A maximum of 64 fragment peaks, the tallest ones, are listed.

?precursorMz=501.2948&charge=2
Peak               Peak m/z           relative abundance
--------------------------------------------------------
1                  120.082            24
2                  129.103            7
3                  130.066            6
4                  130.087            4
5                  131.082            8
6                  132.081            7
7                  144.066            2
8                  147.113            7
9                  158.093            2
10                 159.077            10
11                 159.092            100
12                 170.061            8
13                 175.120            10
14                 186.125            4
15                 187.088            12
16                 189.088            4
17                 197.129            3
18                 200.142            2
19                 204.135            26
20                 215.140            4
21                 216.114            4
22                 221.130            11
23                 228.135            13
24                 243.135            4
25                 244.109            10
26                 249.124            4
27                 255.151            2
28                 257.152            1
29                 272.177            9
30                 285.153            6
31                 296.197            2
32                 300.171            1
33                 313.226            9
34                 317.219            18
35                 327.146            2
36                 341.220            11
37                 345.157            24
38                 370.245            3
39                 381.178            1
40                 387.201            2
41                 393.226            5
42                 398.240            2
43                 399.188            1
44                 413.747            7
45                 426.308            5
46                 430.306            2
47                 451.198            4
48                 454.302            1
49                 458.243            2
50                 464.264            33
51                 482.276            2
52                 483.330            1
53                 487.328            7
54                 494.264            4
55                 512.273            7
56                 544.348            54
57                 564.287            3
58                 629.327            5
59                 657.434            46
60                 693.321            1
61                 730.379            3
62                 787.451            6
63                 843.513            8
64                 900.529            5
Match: TGWIGGLLGK
Conf.: low, 50%
Competing matches: TGWLGGLLGK (low, 50%)
Leucine and isoleucine cannot be told apart here.
Neutral mass: 1000.575 Da
Peak annotations under the best match: y1-H2O+ (129.103); y1-NH3+ (130.087); a2+ (131.082); y1+ (147.113); b2+ (159.077); immonium W (159.092); y2-H2O+ (186.125); y2+ (204.135); internal GW-CO (216.114); internal IGG (228.135); internal GW (244.109); internal WI-CO (272.177); internal WI (300.171); y3+ (317.219); b3-H2O+ (327.146); internal IGGL (341.220); b3+ (345.157); y8-NH3++ (413.747); y4+ (430.306); b4+ (458.243); y5+ (487.328); y6+ (544.348); y7+ (657.434); y8+ (843.513); y9+ (900.529)

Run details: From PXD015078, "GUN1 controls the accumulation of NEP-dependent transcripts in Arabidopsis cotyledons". The specimen is from Arabidopsis thaliana. Sample conditions: strain: Col-0; genotype: wild type; material: seedlings (cotyledons); treatment: none (no lincomycin); time: 6 days after sowing; extract: soluble protein fraction. Proteolysis: trypsin. Run on Q Exactive.